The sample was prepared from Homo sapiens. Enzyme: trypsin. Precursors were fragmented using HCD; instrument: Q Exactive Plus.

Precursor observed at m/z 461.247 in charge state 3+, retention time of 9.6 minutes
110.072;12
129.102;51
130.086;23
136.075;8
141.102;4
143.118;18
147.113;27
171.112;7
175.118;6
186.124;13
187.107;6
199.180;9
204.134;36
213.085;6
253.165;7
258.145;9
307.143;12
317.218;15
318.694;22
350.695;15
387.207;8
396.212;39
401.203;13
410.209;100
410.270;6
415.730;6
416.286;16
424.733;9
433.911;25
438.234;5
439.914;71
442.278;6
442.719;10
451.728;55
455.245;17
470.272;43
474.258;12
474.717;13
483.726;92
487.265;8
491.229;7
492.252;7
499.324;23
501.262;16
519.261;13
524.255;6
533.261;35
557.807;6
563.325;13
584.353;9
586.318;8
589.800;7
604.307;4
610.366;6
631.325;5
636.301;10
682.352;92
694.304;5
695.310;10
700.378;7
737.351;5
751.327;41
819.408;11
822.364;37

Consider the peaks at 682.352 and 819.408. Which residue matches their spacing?
Between the peaks lies a gap of 137.056, matching histidine (H), for which the residue mass is 137.059.

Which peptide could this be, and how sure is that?
* LRAEPDHM[Oxidation]VLGK | very strong

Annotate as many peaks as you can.
110.07 → imm(H)
129.10 → y1-18
130.09 → y1-17
143.12 → LG-28 internal
147.11 → y1
171.11 → LG internal
186.12 → y2-18
187.11 → y2-17
204.13 → y2
213.09 → PD internal
253.17 → b2-17
317.22 → y3
318.69 → y6-64^2+
350.70 → y6^2+
401.20 → b7-18^2+
410.21 → b7^2+
416.29 → y4
439.91 → prec-64^3+
442.28 → a4
455.25 → prec-18^3+
470.27 → b4
474.72 → b8-18^2+
483.73 → b8^2+
499.32 → y5-64
524.26 → b9-18^2+
533.26 → b9^2+
563.33 → y5
589.80 → b10^2+
682.35 → b6
700.38 → y6
819.41 → b7